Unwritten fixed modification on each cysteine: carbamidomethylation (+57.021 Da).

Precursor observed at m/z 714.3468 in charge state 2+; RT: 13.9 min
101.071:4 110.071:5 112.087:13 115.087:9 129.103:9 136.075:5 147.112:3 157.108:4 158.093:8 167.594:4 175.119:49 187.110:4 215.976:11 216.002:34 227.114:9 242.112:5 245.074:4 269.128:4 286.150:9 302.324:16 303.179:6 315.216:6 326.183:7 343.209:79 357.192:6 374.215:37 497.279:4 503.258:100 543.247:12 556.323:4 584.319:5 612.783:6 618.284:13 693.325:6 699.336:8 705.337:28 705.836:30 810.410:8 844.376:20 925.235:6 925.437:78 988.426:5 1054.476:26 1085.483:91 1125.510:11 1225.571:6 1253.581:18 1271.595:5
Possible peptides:
* VSRPGSPEDEAQR (99%)
Modifications: none
Intensity explained: 83%
Bond coverage: 10 of 12
Observed mass: 1426.679 Da
Fragment matches:
* 503.258 = y_4
* 1085.483 = y_10
* 343.209 = b_3
* 925.437 = b_9
* 175.119 = y_1
* 374.215 = y_3
* 705.836 = precursor-NH3++
* 705.337 = precursor-H2O++
* 1054.476 = b_10
* 844.376 = y_7
* 1253.581 = b_12
* 112.087 = immonium R-NH3
* 618.284 = y_5
* 543.247 = y_10++
* 1125.510 = b_11
* 286.150 = y_2-NH3
* 158.093 = y_1-NH3
* 810.410 = b_8
* 326.183 = b_3-NH3
* 357.192 = y_3-NH3
* 315.216 = a_3
* 303.179 = y_2
* 612.783 = y_11-NH3++
* 988.426 = y_9
* 584.319 = b_6
* 242.112 = int(PGS)
* 187.110 = b_2
* 157.108 = y_1-H2O
* 101.071 = immonium Q
* 556.323 = a_6
* 497.279 = b_5

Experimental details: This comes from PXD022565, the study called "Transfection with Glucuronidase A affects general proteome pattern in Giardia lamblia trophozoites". The sample was prepared from Giardia duodenalis assemblage B. Experimental condition: strain: WBC6; material: trophozoites; genotype: wild type (untransfected); medium: modified TYI-S-33. Cleaved with trypsin. Instrument: Q Exactive HF (fragmentation by HCD).